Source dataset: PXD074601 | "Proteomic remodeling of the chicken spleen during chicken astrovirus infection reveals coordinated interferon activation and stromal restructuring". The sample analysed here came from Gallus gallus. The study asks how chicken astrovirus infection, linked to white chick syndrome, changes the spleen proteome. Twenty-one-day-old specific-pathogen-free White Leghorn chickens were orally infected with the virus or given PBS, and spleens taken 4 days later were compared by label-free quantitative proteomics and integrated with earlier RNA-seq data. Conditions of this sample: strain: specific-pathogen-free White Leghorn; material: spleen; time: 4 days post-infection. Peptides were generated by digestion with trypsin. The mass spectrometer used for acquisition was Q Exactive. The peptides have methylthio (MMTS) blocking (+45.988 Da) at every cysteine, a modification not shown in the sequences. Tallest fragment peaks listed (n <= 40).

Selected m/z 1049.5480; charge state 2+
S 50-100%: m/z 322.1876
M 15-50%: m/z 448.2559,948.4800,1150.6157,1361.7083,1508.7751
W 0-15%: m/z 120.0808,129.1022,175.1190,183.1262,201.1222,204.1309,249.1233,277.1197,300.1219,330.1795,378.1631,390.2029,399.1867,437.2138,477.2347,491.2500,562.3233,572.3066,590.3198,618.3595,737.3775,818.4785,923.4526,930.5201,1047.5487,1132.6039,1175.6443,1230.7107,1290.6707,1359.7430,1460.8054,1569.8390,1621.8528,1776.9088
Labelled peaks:
- 175.1190: y1
- 322.1876: y2
- 437.2138: y3
- 948.4800: y8
- 1047.5487: y9
- 1175.6443: y10
- 1290.6707: y11
- 1361.7083: y12
- 1508.7751: y13
- 1621.8528: y14
- 201.1222: b2
- 477.2347: b4
- 590.3198: b5
- 923.4526: b8
- 1150.6157: b10
- 1776.9088: b16
- 330.1795: b3-H2O
- 572.3066: b5-H2O
- 1132.6039: b10-H2O
- 562.3233: a5
- 249.1233: internal TF
- 277.1197: internal FE
- 390.2029: internal FEL
- 491.2500: internal TFEL
- 120.0808: immonium F
Peptide call: VTFELFADKVPITAEN(+0.98)FR
P(correct): 99%
Formula: C98H148N22O29 | Precursor error: +1.5 ppm | Cleavages seen: 11 of 17 | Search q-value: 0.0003 | Protein: Peptidyl-prolyl cis-trans isomerase (D0EKR3) | Protein positions: 20-37 | Order not fixed by the main ion series: V1-T2, F3-E4, P11-E15